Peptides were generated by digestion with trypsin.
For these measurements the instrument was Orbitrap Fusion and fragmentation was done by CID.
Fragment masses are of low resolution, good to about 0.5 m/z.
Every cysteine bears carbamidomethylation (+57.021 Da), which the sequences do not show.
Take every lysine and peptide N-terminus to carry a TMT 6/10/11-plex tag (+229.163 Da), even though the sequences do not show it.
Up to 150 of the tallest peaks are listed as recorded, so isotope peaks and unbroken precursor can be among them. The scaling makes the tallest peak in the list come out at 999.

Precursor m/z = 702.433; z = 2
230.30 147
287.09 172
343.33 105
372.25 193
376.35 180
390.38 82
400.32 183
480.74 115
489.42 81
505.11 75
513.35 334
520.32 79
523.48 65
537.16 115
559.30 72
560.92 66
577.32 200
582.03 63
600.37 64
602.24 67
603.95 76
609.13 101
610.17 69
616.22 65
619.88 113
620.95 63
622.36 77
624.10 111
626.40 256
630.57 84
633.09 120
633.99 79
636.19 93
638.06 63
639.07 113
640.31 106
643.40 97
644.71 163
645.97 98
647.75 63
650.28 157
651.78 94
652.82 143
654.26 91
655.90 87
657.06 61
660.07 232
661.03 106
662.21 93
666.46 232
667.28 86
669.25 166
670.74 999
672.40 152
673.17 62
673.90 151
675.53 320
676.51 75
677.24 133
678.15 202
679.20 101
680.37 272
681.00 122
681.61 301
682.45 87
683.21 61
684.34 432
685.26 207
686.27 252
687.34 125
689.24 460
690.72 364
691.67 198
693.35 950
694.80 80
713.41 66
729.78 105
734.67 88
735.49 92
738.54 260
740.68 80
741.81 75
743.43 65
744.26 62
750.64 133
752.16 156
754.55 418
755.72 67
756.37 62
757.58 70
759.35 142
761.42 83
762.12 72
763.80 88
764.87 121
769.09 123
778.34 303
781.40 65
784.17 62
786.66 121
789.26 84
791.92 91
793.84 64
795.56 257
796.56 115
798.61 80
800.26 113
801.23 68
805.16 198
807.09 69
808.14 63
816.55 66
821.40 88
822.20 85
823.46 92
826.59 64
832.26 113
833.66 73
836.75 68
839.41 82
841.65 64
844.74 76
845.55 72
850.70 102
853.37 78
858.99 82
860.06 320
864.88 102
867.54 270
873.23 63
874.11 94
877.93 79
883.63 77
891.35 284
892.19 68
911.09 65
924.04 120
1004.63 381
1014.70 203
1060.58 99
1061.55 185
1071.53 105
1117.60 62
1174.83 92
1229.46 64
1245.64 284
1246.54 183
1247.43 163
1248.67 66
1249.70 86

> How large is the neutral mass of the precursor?
1402.851 Da, where the mass equals 2 times (m/z − 1.00728).

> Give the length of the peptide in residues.
11 residues long.

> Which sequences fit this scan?
GILLQLFGGTR
Certainty: 0.99
Competing matches: none

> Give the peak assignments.
* 287.09 = b1
* 372.25 = a2 or y4-H2O
* 400.32 = b2
* 513.35 = b3
* 520.32 = y5-NH3
* 537.16 = y5
* 626.40 = b4
* 650.28 = y6
* 693.35 = prec-H2O^2+
* 754.55 = b5
* 755.72 = b5 M+1
* 778.34 = y7
* 867.54 = b6
* 891.35 = y8
* 892.19 = y8 M+1
* 1004.63 = y9
* 1014.70 = b7
* 1071.53 = b8
* 1117.60 = y10